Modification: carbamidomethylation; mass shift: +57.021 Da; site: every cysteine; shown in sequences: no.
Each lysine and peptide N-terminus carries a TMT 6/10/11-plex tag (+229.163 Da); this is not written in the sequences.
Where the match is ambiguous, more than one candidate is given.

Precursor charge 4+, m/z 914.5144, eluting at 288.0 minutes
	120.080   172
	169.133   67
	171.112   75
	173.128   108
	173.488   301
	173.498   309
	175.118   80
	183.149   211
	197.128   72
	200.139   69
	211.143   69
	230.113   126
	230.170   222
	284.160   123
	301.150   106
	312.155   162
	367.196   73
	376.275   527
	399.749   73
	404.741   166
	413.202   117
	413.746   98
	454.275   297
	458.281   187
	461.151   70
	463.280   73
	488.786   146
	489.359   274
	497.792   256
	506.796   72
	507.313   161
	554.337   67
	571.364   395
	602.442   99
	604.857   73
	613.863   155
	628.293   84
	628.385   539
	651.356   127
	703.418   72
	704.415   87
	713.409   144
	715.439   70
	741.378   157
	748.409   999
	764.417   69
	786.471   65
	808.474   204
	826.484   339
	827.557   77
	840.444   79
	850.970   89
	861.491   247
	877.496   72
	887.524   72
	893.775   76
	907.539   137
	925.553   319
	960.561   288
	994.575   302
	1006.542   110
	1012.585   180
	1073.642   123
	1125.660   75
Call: DLLGPTVSLTQAAFTPIPVDTSQIVLPPHLER (90%)
PTMs: only the fixed ones
Elemental formula: C164[13C]4H273N40[15N]O49
Monoisotopic mass: 3654.0235 Da
Precursor mass error: +1.4 ppm
Intensity explained: 56%
Backbone bonds with an ion: 14 of 31
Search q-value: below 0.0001
Neutral mass: 3654.028 Da
Residues whose order the peaks leave open: D1-L2, P5-T6, T10-I17, P18-Q23, P28-E31
Peak labels: 175.118 is y1+ | 651.356 is y5+ | 748.409 is y6+ | 861.491 is y7+ | 960.561 is y8+ | 1073.642 is y9+ | 850.970 is y15++ | 458.281 is b2+ | 571.364 is b3+ | 628.385 is b4+ | 826.484 is b6+ | 925.553 is b7+ | 1012.585 is b8+ | 1125.660 is b9+ | 808.474 is b6-H2O+ | 907.539 is b7-H2O+ | 994.575 is b8-H2O+ | 169.133 is int. PV-CO | 171.112 is int. LG | 183.149 is int. PI-CO | 197.128 is int. PV | 211.143 is int. PI | 230.113 is int. TQ | 301.150 is int. TQA | 312.155 is int. PVD | 413.202 is int. PVDT | 628.293 is int. PVDTSQ | 120.080 is immonium F | 230.170 is intact tag

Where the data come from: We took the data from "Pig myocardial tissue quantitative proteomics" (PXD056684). Species sampled: Sus scrofa domesticus. Sample details: strain: Large White; material: myocardial tissue. Proteolysis: trypsin. MS2 spectra: HCD, acquired on Orbitrap Fusion.